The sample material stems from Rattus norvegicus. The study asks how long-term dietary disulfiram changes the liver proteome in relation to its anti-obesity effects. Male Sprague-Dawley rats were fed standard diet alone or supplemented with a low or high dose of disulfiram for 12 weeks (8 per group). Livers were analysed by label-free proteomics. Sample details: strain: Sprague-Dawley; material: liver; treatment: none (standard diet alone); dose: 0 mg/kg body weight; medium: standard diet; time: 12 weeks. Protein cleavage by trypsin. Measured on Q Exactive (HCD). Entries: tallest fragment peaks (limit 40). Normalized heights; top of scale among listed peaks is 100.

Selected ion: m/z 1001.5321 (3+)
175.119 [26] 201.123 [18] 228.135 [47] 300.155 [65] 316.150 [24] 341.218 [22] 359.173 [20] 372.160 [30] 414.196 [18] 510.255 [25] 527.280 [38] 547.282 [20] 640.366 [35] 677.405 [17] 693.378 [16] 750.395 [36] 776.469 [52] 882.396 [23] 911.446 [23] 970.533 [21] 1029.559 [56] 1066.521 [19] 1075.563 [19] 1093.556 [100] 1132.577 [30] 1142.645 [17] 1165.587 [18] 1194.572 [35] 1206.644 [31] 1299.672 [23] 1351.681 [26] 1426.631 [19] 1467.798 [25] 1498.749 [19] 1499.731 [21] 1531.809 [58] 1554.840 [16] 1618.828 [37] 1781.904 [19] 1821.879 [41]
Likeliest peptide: ADIINIVNGPITYSPDILPM[Oxidation]VGPHQGVR (confidence 90%)
Mods: oxidation on M20
Calculated monoisotopic mass: 3001.5695 Da
Precursor error: +1.6 ppm
Share of listed intensity explained: 61%
Bonds covered: 13 of 27
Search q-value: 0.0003
Protein match: Dimethylglycine dehydrogenase, mitochondrial (Dmgdh, Q63342)
Residues: 355-382
Identified fragments: y1 at 175.12 | internal IN at 228.14 | b3 at 300.16 | internal IIN at 341.22 | b5-NH3 at 510.26 | b5 at 527.28 | y10++ at 547.28 | b6 at 640.37 | y6 at 693.38 | y7 at 750.40 | y10-CH4SO at 1029.56 | y20++ at 1075.56 | y10 at 1093.56 | y21++ at 1132.58 | y11-CH4SO at 1142.65 | y11 at 1206.64 | y14-CH4SO at 1467.80 | y14 at 1531.81 | y15-CH4SO at 1554.84 | y15 at 1618.83 | y16 at 1781.90